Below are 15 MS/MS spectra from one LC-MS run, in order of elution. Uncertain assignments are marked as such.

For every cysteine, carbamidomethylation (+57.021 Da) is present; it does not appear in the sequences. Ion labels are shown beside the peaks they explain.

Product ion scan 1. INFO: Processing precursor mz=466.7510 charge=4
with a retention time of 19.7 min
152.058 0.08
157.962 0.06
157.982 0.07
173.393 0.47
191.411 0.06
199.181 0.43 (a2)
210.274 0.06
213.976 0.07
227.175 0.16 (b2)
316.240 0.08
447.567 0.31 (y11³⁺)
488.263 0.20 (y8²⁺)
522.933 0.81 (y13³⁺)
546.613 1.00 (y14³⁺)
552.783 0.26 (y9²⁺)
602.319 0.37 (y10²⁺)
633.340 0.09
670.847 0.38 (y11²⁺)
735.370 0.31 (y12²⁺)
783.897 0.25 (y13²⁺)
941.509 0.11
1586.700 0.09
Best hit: LLAPQ[Deamidated]HVEPSRPPHER (confidence 0.90)

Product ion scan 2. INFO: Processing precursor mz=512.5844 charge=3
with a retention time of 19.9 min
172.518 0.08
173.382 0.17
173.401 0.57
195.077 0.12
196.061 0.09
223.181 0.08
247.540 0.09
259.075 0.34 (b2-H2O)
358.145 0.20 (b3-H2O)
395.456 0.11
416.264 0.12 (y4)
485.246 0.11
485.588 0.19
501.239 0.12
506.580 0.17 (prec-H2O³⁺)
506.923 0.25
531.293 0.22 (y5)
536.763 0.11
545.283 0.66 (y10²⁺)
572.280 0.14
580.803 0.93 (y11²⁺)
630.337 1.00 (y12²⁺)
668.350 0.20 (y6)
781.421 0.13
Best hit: EM[Oxidation]VAGNHLHDIGRA (confidence 0.99)

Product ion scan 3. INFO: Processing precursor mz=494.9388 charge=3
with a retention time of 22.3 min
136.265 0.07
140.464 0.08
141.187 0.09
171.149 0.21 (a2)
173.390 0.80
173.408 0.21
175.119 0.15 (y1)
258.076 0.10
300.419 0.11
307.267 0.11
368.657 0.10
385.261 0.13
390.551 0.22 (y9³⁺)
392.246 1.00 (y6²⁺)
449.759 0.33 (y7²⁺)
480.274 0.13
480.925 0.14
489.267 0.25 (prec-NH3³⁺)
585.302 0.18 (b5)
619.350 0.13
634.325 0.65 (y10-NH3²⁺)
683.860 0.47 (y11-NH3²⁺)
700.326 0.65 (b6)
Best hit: VVDRDDLERPLR (confidence 0.85)

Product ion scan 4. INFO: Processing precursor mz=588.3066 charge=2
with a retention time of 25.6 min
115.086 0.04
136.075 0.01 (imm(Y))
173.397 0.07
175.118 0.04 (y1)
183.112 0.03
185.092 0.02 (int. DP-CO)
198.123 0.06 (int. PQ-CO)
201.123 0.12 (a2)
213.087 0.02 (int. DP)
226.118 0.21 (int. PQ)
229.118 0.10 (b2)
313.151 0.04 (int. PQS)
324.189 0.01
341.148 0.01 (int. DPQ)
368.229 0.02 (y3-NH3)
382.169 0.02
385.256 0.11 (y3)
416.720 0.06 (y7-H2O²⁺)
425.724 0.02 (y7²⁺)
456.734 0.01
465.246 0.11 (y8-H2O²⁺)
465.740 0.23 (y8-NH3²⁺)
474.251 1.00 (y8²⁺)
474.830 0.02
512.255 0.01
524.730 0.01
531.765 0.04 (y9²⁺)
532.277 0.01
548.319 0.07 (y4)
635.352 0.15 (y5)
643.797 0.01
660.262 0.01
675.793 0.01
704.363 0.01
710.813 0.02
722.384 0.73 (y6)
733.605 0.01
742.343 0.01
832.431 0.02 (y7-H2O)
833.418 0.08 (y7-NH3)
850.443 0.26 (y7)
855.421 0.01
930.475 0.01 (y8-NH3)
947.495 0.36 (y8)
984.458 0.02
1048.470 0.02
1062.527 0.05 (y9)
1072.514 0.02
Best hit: IDPQSSYPLR (confidence 0.99)

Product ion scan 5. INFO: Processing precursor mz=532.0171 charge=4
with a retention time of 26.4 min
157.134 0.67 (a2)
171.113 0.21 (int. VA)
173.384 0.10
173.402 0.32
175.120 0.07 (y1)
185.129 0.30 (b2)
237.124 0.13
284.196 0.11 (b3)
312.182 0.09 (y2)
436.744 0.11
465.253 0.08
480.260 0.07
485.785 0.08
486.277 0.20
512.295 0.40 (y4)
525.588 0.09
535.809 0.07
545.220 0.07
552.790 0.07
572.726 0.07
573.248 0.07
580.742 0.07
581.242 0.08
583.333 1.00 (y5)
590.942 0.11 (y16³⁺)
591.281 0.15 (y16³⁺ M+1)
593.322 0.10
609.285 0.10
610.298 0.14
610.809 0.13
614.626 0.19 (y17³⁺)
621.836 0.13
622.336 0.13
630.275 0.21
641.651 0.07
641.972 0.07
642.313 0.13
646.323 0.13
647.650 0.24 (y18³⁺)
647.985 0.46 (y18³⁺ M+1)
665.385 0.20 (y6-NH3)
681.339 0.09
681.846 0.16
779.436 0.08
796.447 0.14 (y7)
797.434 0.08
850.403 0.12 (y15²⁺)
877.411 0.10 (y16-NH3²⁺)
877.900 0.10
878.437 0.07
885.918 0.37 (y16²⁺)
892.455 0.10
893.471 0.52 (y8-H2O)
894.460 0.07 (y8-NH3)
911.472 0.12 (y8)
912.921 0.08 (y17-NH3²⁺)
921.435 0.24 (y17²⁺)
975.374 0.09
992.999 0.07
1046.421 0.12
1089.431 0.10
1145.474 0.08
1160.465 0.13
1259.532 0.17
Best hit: AIVAAGAREDMEN[Deamidated]NVASLHR (confidence 0.75); alternatively AIVAAGAREDMENN[Deamidated]VASLHR (confidence 0.20)
These differ only in where the modification sits.

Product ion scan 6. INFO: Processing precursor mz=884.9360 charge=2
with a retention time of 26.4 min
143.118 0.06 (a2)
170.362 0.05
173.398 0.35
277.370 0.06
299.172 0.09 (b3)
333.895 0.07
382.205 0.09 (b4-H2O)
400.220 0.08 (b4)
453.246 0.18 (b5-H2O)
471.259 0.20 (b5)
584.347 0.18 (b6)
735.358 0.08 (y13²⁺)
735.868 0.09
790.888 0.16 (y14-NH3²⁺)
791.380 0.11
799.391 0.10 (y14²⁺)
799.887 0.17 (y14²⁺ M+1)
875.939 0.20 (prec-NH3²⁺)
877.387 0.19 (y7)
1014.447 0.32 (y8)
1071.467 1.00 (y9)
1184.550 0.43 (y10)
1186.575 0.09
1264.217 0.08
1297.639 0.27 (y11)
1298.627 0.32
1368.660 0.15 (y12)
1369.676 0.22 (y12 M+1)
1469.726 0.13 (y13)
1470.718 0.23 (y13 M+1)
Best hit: AVQTALIGHCELQ[Deamidated]GNR via the M+1 peak (confidence 0.85)

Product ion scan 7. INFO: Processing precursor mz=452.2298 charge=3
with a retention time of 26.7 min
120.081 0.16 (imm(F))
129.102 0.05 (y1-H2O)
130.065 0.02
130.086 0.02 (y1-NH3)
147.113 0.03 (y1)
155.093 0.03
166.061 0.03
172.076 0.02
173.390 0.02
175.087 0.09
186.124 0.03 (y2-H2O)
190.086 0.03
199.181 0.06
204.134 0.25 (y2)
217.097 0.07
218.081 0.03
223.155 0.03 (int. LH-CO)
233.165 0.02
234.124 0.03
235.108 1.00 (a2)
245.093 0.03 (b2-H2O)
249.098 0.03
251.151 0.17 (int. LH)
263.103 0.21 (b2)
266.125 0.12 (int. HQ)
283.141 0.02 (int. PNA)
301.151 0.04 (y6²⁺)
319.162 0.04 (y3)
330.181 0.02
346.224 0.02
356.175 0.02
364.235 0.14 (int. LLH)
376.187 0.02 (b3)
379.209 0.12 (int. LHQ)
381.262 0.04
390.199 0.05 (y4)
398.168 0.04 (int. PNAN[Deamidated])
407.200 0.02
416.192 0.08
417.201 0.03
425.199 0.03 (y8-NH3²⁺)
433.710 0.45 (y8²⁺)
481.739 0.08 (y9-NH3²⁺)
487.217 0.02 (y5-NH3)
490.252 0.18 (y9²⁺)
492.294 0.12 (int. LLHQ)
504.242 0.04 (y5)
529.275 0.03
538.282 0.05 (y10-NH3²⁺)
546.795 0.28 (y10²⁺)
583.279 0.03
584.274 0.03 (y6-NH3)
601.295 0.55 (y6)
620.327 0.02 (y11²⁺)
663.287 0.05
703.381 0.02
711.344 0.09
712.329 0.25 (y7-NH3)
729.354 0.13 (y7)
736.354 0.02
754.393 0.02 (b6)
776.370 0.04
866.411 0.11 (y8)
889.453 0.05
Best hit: DFLLHQPNAN[Deamidated]GK (confidence 0.99)

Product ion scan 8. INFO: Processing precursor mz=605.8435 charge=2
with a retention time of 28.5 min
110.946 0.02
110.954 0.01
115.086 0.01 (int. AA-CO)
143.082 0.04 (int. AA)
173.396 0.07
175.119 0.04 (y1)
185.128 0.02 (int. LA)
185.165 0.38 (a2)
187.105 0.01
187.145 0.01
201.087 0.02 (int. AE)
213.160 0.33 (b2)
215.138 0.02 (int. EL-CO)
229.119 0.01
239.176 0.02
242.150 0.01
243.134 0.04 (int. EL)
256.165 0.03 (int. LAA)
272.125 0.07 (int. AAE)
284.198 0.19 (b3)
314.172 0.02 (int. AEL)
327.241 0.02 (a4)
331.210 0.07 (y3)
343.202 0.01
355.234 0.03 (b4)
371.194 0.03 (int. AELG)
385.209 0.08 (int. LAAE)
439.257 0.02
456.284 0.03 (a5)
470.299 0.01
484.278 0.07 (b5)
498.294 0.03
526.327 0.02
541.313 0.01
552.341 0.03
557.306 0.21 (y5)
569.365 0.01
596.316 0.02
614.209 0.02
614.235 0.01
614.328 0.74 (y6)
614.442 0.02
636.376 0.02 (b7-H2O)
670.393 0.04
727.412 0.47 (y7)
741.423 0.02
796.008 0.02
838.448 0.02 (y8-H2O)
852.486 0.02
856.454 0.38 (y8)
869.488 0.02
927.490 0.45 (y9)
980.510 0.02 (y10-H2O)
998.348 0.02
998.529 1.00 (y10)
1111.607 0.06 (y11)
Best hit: VLAAELGPQ[Deamidated]GVR (confidence 0.98)

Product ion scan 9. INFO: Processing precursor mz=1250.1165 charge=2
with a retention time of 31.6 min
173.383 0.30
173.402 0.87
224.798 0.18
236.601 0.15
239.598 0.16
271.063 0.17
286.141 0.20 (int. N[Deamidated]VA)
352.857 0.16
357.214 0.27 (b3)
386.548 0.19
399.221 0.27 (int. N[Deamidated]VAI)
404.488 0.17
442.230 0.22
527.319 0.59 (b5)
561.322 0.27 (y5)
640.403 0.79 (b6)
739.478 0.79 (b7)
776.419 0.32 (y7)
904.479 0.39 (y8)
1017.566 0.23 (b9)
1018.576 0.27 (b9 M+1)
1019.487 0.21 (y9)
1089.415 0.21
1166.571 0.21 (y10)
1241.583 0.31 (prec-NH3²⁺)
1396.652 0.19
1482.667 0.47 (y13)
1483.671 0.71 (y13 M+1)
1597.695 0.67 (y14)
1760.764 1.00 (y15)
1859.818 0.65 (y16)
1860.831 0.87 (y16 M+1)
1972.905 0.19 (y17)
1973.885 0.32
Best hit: IKN[Deamidated]VAIVYDSNDFDQSQAETLK (confidence 0.90)

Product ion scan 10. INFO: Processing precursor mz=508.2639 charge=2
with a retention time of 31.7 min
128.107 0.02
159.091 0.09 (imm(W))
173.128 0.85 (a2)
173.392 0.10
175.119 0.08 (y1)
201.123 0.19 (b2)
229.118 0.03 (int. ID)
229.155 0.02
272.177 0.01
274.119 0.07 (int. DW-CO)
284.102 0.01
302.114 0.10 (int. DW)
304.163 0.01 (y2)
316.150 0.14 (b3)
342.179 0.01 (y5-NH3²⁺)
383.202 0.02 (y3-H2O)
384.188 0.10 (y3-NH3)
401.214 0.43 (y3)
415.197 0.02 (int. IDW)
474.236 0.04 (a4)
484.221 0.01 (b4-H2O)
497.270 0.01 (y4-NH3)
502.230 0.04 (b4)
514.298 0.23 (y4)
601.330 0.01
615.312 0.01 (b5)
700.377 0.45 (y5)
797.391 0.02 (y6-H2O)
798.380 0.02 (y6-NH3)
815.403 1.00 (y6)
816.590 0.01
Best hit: SIDWIPER (confidence 0.99)

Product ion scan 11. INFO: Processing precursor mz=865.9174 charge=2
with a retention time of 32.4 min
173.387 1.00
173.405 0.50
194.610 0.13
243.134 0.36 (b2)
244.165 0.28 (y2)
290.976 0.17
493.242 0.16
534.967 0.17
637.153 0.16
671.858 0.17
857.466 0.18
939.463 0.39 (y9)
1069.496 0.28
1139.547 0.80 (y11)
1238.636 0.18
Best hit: IEYSVAEGEGAFYAPK (confidence 0.90)

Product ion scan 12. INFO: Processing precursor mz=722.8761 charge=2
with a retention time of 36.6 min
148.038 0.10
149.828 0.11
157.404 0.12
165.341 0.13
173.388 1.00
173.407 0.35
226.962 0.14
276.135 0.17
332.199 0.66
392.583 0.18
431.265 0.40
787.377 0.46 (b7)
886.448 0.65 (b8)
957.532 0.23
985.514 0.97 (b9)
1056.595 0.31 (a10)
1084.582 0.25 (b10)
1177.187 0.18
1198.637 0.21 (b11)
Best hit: FRVPDGDVVVNDL (confidence 0.90)

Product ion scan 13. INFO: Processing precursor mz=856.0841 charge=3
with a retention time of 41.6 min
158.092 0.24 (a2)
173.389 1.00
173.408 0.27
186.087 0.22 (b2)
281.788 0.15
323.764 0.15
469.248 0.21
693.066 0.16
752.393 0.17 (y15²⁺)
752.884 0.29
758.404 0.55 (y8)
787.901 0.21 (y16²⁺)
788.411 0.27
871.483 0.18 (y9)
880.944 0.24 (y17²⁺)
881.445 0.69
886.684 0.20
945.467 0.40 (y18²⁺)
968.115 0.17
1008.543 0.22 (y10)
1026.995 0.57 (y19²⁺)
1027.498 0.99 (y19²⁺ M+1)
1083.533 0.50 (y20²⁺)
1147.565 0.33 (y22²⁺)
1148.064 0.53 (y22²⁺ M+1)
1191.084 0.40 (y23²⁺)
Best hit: NASGALYEWAGGYAFHLPTVADAGK (confidence 0.90)

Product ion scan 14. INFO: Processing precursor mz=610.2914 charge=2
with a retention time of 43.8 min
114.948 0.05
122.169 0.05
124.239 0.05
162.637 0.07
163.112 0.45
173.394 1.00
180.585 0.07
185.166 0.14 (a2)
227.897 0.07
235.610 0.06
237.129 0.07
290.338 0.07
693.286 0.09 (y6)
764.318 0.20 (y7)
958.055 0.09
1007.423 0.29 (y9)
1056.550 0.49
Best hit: IVGWAAMFGHM (confidence 0.90)

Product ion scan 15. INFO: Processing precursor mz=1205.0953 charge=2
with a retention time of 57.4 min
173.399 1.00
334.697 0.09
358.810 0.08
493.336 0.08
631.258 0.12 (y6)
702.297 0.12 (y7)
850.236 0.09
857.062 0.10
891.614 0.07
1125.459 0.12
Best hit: SLSAAATAIAAFVGFTEVAPTDDPS (confidence 0.60)

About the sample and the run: Material from Ferrimicrobium acidiphilum DSM 19497 was analysed. Conditions of this sample: run type: fraction series; strain: DSM 19497; material: cells; fraction: basic reverse phase fraction 07. Proteins were subjected to digestion with trypsin. Spectra were recorded on Orbitrap Fusion using HCD fragmentation.